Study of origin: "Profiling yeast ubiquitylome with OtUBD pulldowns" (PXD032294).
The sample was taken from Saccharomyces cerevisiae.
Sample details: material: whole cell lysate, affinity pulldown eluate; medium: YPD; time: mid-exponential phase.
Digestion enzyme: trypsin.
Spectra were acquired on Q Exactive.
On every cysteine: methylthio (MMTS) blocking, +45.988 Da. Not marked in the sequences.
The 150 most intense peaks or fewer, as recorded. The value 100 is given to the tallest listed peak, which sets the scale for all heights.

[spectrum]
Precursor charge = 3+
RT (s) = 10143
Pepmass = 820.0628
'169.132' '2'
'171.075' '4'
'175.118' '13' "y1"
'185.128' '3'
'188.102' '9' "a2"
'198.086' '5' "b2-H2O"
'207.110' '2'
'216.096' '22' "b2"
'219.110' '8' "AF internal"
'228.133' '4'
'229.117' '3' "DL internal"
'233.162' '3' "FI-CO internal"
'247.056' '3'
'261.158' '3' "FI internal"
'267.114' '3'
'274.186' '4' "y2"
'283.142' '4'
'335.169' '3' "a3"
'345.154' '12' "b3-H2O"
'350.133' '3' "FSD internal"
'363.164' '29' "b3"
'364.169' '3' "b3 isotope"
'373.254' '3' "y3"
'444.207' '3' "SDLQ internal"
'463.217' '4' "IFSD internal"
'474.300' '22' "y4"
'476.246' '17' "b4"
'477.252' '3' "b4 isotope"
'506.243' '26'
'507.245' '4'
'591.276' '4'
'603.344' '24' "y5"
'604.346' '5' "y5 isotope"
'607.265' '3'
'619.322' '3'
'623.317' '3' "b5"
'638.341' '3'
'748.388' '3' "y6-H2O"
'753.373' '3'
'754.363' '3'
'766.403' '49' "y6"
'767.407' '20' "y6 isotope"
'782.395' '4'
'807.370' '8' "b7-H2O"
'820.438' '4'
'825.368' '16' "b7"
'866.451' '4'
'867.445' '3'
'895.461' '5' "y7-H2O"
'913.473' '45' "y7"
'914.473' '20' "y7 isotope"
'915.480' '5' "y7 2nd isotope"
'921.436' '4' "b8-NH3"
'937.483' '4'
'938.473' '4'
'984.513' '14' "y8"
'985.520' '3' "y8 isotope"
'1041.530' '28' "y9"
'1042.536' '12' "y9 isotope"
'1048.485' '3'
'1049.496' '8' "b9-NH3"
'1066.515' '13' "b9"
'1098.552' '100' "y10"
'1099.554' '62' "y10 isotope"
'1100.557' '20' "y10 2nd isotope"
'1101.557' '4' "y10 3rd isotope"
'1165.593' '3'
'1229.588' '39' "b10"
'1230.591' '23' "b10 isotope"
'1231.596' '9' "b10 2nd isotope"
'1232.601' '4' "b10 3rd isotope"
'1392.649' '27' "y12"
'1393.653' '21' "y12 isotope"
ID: NTFIFSDLQYMGGAFYETVVR
Reliability: high, 99%
PTMs: none | Theoretical neutral mass: 2457.1675 Da | Share of listed intensity explained: 88% | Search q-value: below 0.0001 | Protein's organism: Saccharomyces cerevisiae